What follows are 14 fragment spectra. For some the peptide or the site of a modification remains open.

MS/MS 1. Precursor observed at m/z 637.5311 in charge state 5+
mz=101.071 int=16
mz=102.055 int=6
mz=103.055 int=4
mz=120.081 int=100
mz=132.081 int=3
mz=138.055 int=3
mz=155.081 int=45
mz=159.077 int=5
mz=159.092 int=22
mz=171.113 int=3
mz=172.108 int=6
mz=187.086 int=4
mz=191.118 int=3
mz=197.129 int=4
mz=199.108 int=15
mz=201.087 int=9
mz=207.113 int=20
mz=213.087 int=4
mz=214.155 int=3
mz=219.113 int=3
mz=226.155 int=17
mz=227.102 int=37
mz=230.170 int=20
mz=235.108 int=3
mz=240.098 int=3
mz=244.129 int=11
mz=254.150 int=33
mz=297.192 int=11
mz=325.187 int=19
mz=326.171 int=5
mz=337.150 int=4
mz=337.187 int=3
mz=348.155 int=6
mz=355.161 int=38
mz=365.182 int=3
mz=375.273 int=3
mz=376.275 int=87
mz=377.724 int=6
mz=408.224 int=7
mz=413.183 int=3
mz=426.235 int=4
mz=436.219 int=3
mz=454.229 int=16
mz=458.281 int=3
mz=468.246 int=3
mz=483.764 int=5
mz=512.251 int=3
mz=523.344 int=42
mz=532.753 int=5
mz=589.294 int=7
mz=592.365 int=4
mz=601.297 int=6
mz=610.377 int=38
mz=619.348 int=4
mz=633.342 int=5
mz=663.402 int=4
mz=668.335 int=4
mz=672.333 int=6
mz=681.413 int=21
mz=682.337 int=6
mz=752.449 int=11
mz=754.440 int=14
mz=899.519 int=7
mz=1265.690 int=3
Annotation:
m/z 376.275: y1
m/z 523.344: y2
m/z 610.377: y3
m/z 681.413: y4
m/z 752.449: y5
m/z 899.519: y6
m/z 458.281: b2
m/z 532.753: b7++
m/z 589.294: b8++
m/z 682.337: b9++
m/z 592.365: y3-H2O
m/z 663.402: y4-H2O
m/z 619.348: y10-H2O++
m/z 754.440: b5-H3PO4
m/z 377.724: b5-H3PO4++
m/z 483.764: b7-H3PO4++
m/z 1265.690: b9-H3PO4
m/z 633.342: b9-H3PO4++
m/z 155.081: internal-PG
m/z 159.077: internal-AS
m/z 171.113: internal-VA
m/z 191.118: internal-FA-CO
m/z 199.108: internal-PE-CO
m/z 201.087: internal-AE
m/z 207.113: internal-SF-CO
m/z 213.087: internal-PD
m/z 219.113: internal-FA
m/z 227.102: internal-PE
m/z 235.108: internal-SF
m/z 254.150: internal-PGV
m/z 325.187: internal-PGVA
m/z 326.171: internal-PDL
m/z 337.150: internal-PEQ-H2O
m/z 348.155: internal-AEF
m/z 355.161: internal-PEQ
m/z 413.183: internal-WPE
m/z 454.229: internal-PGVAE
m/z 468.246: internal-PEQL
m/z 512.251: internal-PDLW
m/z 601.297: internal-PGVAEF
m/z 101.071: imm Q
m/z 102.055: imm E
m/z 120.081: imm F
m/z 159.092: imm W
m/z 230.170: whole tag
Best candidate: (tmt)-LDRAS(ph)PDLWPEQLPGVAEFAASFK(tmt) via the M+1 peak
Probability correct: 95%
Close rivals: none
Monoisotopic mass: 3181.6255 Da
Taxon: Homo sapiens
Residues the ladder does not order: L1-D2, R3-D7, P10-E18

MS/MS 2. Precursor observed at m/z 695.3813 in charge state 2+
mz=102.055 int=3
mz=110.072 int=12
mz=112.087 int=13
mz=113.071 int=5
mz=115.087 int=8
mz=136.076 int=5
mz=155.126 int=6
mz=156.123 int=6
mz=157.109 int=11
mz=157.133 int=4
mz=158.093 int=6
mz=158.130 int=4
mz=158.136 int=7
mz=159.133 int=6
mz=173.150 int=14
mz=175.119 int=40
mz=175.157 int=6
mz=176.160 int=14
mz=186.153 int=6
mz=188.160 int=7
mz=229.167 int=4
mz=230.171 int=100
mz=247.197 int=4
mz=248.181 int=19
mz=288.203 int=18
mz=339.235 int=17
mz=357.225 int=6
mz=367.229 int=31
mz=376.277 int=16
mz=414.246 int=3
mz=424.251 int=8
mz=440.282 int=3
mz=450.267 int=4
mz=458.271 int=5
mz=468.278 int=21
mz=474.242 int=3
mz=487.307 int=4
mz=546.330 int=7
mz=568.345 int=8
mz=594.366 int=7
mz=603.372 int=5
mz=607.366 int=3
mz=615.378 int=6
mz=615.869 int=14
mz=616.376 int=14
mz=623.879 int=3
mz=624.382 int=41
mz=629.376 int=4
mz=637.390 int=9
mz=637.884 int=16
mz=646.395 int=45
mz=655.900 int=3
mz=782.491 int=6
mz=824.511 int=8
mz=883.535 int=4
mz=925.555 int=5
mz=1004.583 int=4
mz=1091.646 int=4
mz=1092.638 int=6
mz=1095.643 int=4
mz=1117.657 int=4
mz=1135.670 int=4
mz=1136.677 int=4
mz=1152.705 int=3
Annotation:
m/z 175.119: y1
m/z 288.203: y2
m/z 367.229: b1
m/z 468.278: b2
m/z 157.109: y1-H2O
m/z 158.093: y1-NH3
m/z 357.225: y3-H3PO4
m/z 458.271: y4-H3PO4
m/z 824.511: y7-H3PO4
m/z 925.555: y8-H3PO4
m/z 450.267: b2-H2O
m/z 1004.583: b7-H3PO4
m/z 1117.657: b8-H3PO4
m/z 339.235: a1
m/z 440.282: a2
m/z 646.395: p-H3PO4++
m/z 110.072: imm H
m/z 112.087: imm R-NH3
m/z 230.171: whole tag
Best candidate: (tmt)-HTPLRTS(ph)LR
Probability correct: 90%
Close rivals: (tmt)-HTPLRT(ph)SLR (confidence 10%)
Localization is not certain.
Monoisotopic mass: 1388.7492 Da
Taxon: Homo sapiens
Residues the ladder does not order: P3-S7

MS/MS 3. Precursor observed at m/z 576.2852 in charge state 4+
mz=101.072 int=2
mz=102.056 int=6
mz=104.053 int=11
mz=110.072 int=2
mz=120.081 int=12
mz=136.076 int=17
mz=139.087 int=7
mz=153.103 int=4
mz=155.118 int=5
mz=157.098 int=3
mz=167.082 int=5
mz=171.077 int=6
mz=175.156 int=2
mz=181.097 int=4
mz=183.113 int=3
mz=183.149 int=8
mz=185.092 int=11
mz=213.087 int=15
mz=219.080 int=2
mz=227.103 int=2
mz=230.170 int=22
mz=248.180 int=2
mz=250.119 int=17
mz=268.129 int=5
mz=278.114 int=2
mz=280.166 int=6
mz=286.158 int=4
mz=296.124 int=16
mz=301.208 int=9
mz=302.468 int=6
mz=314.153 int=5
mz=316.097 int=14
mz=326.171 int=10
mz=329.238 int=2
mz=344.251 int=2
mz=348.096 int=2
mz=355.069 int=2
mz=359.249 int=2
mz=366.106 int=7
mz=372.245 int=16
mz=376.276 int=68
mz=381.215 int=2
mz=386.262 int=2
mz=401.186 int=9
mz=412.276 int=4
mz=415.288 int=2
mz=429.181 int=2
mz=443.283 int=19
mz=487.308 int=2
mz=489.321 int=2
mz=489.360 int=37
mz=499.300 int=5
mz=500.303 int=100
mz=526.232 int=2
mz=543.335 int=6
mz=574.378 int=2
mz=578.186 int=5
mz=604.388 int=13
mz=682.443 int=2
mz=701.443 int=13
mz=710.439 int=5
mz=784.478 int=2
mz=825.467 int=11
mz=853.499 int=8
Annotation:
m/z 376.276: y1
m/z 489.360: y2
m/z 604.388: y3
m/z 701.443: y4
m/z 301.208: b1
m/z 372.245: b2
m/z 443.283: b3
m/z 500.303: b4
m/z 710.439: b6
m/z 825.467: b7
m/z 359.249: y1-NH3
m/z 784.478: y5-H3PO4
m/z 344.251: a2
m/z 415.288: a3
m/z 682.443: a6
m/z 157.098: internal-PS-CO
m/z 167.082: internal-PS-H2O
m/z 185.092: internal-PS
m/z 213.087: internal-PD
m/z 326.171: internal-PLD
m/z 348.096: internal-PST(ph)-H2O
m/z 366.106: internal-PST(ph)
m/z 578.186: internal-PST(ph)PD
m/z 104.053: imm M
m/z 230.170: whole tag
Best candidate: (tmt)-AAAGPLDMS(ph)LPST(ph)PDIK(tmt)
Probability correct: 55%
Close rivals: (tmt)-AAAGPLDMSLPS(ph)T(ph)PDIK(tmt) (confidence 30%); (tmt)-AAAGPLDMS(ph)LPS(ph)TPDIK(tmt) (confidence 15%)
Localization is not certain.
Taxon: Homo sapiens

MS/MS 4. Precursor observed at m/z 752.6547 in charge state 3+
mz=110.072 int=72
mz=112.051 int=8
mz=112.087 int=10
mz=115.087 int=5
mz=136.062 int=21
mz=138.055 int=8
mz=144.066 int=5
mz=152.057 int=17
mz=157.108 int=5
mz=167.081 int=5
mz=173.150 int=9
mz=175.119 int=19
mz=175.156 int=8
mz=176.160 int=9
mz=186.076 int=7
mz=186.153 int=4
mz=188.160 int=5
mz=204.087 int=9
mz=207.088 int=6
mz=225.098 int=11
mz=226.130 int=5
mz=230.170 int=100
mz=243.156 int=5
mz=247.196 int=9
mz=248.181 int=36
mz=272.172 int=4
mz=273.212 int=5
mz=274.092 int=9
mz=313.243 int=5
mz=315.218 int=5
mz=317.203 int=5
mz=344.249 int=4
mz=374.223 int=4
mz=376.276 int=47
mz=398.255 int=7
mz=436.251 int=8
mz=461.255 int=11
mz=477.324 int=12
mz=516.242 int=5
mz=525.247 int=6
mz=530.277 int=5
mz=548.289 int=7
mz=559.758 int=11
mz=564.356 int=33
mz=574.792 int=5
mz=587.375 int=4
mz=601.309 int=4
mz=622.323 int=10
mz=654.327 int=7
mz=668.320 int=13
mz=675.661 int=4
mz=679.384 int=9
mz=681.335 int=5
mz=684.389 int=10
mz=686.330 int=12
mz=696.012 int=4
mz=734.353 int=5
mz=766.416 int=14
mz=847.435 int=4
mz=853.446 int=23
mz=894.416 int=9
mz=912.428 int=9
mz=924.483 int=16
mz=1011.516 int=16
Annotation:
m/z 376.276: y1
m/z 477.324: y2
m/z 564.356: y3
m/z 679.384: y4
m/z 766.416: y5
m/z 853.446: y6
m/z 924.483: y7
m/z 1011.516: y8
m/z 574.792: y9++
m/z 374.223: b2
m/z 461.255: b3
m/z 548.289: b4
m/z 530.277: b4-H2O
m/z 110.072: imm H
m/z 230.170: whole tag
Best candidate: (tmt)-GSSSS(ph)S(ph)PEHSASSDSTK(tmt)
Probability correct: 85%
Close rivals: (tmt)-GSSS(ph)SS(ph)PEHSASSDSTK(tmt) (confidence 10%)
Localization is not certain.
Monoisotopic mass: 2254.9398 Da
Taxon: Homo sapiens
Residues the ladder does not order: G1-S2, S5-E8

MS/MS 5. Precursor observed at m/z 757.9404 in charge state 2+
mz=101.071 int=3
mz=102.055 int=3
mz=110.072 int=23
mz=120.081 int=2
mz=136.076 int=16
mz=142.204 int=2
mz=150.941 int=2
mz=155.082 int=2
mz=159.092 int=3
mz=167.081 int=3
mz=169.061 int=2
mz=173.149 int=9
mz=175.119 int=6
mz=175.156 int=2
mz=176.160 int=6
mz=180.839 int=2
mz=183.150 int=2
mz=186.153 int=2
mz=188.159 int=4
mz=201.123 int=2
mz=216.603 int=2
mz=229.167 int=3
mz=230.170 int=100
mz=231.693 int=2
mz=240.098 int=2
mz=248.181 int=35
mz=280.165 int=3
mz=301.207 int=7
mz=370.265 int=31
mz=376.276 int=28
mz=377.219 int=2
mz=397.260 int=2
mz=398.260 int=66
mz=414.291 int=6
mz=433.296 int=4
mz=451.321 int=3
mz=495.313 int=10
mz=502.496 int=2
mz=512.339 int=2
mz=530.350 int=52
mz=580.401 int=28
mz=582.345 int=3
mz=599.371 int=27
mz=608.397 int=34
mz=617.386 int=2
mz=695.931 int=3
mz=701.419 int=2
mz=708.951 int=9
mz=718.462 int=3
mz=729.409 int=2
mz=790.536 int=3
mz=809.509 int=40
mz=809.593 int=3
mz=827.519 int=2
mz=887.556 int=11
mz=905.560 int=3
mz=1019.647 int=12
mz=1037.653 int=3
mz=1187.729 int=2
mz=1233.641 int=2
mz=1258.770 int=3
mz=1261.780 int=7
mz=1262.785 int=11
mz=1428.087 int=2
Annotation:
m/z 376.276: y1
m/z 433.296: y2
m/z 530.350: y3
m/z 398.260: b2
m/z 495.313: b3
m/z 608.397: b4
m/z 512.339: y3-H2O
m/z 599.371: y4-H3PO4
m/z 809.509: y6-H3PO4
m/z 1019.647: y8-H3PO4
m/z 887.556: b7-H3PO4
m/z 370.265: a2
m/z 580.401: a4
m/z 708.951: p-H3PO4++
m/z 155.082: internal-PG
m/z 230.170: whole tag
Best candidate: (tmt)-PAPLPLS(ph)PGK(tmt)
Probability correct: 99%
Close rivals: none
Monoisotopic mass: 1513.8675 Da
Taxon: Homo sapiens
Residues the ladder does not order: P1-A2, P5-S7

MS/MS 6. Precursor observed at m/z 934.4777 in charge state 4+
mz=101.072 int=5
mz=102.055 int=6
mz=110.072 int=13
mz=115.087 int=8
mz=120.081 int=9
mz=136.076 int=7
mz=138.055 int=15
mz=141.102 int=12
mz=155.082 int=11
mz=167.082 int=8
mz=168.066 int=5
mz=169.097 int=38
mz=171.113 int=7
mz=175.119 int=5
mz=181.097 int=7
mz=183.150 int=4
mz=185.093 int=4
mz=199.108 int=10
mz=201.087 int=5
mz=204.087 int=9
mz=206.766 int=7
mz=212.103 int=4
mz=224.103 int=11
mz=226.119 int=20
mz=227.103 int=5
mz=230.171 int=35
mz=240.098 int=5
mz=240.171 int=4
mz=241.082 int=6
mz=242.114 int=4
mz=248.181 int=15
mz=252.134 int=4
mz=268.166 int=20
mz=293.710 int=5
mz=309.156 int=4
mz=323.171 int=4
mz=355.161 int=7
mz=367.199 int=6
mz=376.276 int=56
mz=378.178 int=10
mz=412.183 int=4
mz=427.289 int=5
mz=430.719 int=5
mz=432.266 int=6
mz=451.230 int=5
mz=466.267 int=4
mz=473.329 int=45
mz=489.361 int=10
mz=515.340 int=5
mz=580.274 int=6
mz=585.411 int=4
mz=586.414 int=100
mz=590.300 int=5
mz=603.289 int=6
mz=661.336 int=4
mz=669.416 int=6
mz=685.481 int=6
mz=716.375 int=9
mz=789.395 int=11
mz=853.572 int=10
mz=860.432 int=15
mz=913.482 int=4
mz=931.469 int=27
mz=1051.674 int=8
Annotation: nothing assigned
Best candidate: no confident match

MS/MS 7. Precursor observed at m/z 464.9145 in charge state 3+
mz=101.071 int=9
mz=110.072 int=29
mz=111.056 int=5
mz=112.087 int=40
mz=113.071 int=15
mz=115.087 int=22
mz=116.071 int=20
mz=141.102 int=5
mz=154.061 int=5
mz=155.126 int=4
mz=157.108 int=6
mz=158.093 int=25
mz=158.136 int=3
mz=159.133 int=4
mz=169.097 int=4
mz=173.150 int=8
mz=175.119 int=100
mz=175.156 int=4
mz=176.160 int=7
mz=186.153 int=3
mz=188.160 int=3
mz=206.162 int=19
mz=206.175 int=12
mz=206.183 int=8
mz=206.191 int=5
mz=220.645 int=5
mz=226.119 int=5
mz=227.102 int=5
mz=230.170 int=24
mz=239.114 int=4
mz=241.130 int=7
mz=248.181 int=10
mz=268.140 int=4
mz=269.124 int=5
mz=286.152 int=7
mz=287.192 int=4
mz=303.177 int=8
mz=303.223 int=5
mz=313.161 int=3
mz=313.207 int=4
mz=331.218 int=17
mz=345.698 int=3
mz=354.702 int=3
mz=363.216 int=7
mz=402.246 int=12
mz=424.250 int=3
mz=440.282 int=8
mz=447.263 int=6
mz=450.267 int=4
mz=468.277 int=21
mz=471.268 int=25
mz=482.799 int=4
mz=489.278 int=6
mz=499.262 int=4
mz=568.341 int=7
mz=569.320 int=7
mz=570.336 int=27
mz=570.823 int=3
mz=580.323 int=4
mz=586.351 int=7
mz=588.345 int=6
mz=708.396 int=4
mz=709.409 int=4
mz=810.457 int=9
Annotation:
m/z 175.119: y1
m/z 303.177: y2
m/z 402.246: y3
m/z 331.218: b1
m/z 468.277: b2
m/z 569.320: b3
m/z 363.216: b4++
m/z 157.108: y1-H2O
m/z 158.093: y1-NH3
m/z 286.152: y2-NH3
m/z 471.268: y4-H3PO4
m/z 570.336: y5-H3PO4
m/z 450.267: b2-H2O
m/z 708.396: b4-NH3
m/z 354.702: b4-NH3++
m/z 447.263: b6-H3PO4++
m/z 303.223: a1
m/z 440.282: a2
m/z 239.114: internal-HT
m/z 101.071: imm Q
m/z 110.072: imm H
m/z 112.087: imm R-NH3
m/z 230.170: whole tag
Best candidate: (tmt)-THTRVS(ph)VQR
Probability correct: 98%
Close rivals: none
Monoisotopic mass: 1391.7238 Da
Taxon: Homo sapiens
Residues the ladder does not order: V5-S6

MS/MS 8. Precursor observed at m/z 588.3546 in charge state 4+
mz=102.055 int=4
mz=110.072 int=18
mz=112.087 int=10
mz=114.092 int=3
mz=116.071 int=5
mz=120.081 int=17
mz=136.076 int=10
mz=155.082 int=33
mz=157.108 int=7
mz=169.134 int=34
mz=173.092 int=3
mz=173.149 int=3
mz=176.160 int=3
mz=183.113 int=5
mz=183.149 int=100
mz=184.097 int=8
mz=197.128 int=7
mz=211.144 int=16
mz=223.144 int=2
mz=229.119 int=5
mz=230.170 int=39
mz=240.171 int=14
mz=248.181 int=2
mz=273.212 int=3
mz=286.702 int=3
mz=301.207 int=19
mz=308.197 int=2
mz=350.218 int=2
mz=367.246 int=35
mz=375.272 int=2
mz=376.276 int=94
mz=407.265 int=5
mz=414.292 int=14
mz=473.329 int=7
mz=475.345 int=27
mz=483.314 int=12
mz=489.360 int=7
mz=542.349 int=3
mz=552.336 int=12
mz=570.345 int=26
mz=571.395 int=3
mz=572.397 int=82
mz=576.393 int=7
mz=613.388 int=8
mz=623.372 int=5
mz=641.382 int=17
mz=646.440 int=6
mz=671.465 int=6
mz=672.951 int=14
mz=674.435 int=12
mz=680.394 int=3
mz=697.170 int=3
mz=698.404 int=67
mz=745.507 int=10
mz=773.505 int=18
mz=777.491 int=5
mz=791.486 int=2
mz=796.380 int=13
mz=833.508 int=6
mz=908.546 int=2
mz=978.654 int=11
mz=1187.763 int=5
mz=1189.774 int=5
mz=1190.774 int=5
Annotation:
m/z 376.276: y1
m/z 475.345: y2
m/z 572.397: y3
m/z 286.702: y3++
m/z 671.465: y4
m/z 978.654: y7
m/z 672.951: y10++
m/z 301.207: b1
m/z 414.292: b2
m/z 796.380: b6
m/z 483.314: b3-H3PO4
m/z 570.345: b4-H3PO4
m/z 641.382: b5-H3PO4
m/z 698.404: b6-H3PO4
m/z 908.546: b8-H3PO4
m/z 791.486: b14-H3PO4++
m/z 273.212: a1
m/z 155.082: internal-GP
m/z 169.134: internal-VP-CO
m/z 183.149: internal-PI-CO
m/z 197.128: internal-VP
m/z 211.144: internal-PI
m/z 308.197: internal-PIP
m/z 367.246: internal-PIR
m/z 407.265: internal-PPIV
m/z 674.435: internal-PIPIRP
m/z 112.087: imm R-NH3
m/z 230.170: whole tag
Best candidate: (tmt)-ALS(ph)SAGPIPIRPPIVPVK(tmt)
Probability correct: 65%
Close rivals: (tmt)-ALSS(ph)AGPIPIRPPIVPVK(tmt) (confidence 35%)
Localization is not certain.
Taxon: Homo sapiens

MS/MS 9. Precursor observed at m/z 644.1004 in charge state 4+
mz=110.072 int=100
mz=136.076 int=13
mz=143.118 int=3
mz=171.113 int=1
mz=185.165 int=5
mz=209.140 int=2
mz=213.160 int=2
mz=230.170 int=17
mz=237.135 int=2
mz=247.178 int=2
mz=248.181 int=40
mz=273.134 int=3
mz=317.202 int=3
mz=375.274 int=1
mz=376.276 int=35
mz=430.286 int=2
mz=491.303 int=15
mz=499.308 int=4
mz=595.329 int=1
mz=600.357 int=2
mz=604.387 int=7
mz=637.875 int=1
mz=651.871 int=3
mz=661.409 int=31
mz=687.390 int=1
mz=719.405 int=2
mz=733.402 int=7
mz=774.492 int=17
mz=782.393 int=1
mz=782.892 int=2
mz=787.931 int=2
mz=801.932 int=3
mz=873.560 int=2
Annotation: nothing assigned
Best candidate: none found

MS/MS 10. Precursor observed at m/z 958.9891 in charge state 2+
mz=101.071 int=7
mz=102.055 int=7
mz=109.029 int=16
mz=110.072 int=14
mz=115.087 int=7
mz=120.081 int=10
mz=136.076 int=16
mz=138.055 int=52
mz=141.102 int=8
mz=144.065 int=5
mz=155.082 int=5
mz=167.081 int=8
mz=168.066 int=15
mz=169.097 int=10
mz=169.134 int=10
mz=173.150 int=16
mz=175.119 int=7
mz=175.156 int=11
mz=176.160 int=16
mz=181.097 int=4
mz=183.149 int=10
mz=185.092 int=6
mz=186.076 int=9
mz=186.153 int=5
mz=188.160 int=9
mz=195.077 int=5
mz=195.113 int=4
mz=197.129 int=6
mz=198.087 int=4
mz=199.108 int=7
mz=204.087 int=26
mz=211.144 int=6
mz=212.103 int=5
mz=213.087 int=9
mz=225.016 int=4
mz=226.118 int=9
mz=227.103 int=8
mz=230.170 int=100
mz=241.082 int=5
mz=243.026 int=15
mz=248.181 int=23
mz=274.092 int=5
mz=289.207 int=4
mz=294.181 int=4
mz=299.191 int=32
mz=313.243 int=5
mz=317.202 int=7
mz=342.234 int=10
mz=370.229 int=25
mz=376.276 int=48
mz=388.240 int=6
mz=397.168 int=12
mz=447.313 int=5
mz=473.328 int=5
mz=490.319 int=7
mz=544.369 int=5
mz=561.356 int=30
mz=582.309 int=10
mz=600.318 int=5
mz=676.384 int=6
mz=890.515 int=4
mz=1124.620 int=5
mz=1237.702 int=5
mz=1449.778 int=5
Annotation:
m/z 376.276: y1
m/z 490.319: y2
m/z 561.356: y3
m/z 676.384: y4
m/z 890.515: y6
m/z 1124.620: y8
m/z 1237.702: y9
m/z 1449.778: y11
m/z 397.168: b1
m/z 370.229: b2-H3PO4
m/z 582.309: b4-H3PO4
m/z 120.081: imm F
m/z 230.170: whole tag
Best candidate: (tmt)-S(ph)APDISFTIDANK(tmt)
Probability correct: 98%
Close rivals: none
Monoisotopic mass: 1915.9698 Da
Taxon: Homo sapiens
Residues the ladder does not order: P3-D4, S6-F7, T8-I9

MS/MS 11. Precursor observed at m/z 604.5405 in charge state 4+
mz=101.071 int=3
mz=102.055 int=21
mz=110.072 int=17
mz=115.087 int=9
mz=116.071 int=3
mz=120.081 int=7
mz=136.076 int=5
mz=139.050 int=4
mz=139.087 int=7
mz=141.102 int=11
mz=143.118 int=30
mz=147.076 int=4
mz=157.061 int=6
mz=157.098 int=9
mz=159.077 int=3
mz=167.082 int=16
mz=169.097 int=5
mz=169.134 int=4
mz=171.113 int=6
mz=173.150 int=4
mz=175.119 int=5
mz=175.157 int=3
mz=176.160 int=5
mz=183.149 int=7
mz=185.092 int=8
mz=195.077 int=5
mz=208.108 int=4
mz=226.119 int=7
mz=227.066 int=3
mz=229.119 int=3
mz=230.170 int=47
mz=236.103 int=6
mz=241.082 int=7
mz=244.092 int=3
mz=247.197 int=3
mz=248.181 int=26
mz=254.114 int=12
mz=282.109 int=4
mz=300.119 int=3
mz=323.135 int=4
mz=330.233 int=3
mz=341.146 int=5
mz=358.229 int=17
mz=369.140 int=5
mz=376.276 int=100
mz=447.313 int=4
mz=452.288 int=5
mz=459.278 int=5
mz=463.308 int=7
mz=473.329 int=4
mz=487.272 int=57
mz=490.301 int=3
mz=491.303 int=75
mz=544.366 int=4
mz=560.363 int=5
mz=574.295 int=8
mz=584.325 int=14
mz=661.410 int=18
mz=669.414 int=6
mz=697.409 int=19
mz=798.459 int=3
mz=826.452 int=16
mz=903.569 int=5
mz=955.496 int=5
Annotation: nothing assigned
Best candidate: unassigned

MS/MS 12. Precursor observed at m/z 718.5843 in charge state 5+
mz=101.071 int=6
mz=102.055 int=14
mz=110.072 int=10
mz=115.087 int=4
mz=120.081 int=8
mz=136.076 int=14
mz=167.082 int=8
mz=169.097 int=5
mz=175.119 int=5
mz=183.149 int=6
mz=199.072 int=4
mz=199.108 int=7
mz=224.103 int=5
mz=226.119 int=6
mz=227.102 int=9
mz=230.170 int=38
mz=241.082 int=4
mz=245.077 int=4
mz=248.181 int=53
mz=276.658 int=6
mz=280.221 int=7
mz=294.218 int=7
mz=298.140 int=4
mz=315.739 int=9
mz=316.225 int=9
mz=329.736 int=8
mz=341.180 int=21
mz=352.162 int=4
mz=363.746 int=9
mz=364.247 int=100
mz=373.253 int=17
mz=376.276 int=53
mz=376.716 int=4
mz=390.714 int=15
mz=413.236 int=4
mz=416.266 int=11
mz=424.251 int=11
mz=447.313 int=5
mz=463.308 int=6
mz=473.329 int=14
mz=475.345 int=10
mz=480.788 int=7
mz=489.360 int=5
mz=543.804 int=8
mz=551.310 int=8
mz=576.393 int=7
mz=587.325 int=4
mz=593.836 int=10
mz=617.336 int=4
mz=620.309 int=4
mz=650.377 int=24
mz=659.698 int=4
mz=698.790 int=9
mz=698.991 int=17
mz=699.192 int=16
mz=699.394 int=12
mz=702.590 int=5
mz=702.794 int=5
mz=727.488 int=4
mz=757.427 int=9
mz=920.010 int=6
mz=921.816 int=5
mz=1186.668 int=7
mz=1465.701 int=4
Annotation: nothing assigned
Best candidate: none found

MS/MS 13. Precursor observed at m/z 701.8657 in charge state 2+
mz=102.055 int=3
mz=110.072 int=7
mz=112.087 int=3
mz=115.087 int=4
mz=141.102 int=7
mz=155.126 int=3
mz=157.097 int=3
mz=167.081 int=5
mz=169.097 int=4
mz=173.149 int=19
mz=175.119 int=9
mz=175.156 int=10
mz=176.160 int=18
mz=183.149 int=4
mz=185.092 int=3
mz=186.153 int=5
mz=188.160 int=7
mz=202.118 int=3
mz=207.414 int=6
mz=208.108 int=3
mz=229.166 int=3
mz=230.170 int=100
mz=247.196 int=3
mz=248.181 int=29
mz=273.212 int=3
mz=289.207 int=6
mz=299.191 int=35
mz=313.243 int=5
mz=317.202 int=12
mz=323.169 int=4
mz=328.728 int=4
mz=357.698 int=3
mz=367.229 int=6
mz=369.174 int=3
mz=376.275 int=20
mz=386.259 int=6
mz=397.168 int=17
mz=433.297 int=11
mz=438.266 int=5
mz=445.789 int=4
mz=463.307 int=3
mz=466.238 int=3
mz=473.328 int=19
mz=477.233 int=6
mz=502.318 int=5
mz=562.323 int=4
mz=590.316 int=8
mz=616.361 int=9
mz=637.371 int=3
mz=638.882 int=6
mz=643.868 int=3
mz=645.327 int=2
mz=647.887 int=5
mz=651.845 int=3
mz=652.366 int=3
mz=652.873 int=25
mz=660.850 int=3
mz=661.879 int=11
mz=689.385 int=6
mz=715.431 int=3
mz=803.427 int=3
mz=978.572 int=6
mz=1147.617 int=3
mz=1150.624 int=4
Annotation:
m/z 376.275: y1
m/z 433.297: y2
m/z 317.202: b1
m/z 477.233: b2
m/z 590.316: b3
m/z 689.385: b4
m/z 803.427: b5
m/z 502.318: y3-H3PO4
m/z 616.361: y4-H3PO4
m/z 715.431: y5-H3PO4
m/z 289.207: a1
m/z 562.323: a3
m/z 652.873: p-H3PO4++
m/z 230.170: whole tag
Best candidate: (tmt)-SC(cam)LVNS(ph)GK(tmt)
Probability correct: 90%
Close rivals: none
Monoisotopic mass: 1401.7093 Da
Taxon: Homo sapiens
Residues the ladder does not order: none

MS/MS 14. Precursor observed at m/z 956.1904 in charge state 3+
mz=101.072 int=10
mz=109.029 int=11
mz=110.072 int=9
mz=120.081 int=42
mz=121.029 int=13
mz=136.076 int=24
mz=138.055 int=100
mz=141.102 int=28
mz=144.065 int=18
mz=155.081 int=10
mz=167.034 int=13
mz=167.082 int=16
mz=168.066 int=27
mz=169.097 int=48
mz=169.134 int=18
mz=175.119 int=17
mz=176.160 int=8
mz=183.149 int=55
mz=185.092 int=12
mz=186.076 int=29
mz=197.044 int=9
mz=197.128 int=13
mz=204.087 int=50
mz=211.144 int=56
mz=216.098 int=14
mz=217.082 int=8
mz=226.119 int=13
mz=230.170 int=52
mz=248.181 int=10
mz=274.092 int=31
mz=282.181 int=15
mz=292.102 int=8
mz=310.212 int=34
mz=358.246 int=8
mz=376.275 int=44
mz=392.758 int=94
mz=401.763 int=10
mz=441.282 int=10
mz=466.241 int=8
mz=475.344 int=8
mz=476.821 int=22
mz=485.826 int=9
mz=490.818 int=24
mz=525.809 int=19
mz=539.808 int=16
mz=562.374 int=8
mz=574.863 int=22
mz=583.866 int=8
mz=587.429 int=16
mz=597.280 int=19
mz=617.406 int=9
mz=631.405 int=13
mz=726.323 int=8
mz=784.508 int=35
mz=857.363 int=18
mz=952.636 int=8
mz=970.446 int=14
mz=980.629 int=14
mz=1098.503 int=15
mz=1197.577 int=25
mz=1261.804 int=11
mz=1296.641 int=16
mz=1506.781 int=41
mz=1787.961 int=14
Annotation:
m/z 175.119: y1
m/z 466.241: y4
m/z 597.280: y5
m/z 726.323: y6
m/z 857.363: y7
m/z 970.446: y8
m/z 1098.503: y9
m/z 1197.577: y10
m/z 1296.641: y11
m/z 1506.781: y13
m/z 1787.961: y16
m/z 587.429: b1
m/z 358.246: b2++
m/z 539.808: b5++
m/z 784.508: b3-H3PO4
m/z 392.758: b3-H3PO4++
m/z 441.282: b4-H3PO4++
m/z 980.629: b5-H3PO4
m/z 490.818: b5-H3PO4++
m/z 574.863: b7-H3PO4++
m/z 1261.804: b8-H3PO4
m/z 631.405: b8-H3PO4++
m/z 282.181: internal-PAL
m/z 310.212: internal-PIV
m/z 101.072: imm Q
m/z 120.081: imm F
m/z 230.170: whole tag
Best candidate: (tmt)-K(tmt)QS(ph)PVPALPIVVQLMEMGFSR via the M+1 peak
Probability correct: 99%
Close rivals: none
Monoisotopic mass: 2864.5463 Da
Taxon: Homo sapiens
Residues the ladder does not order: S3-V5, P6-L8, P9-I10, G18-S20

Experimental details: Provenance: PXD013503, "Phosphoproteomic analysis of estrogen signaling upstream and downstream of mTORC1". Material from Homo sapiens was analysed. MS used: Q Exactive.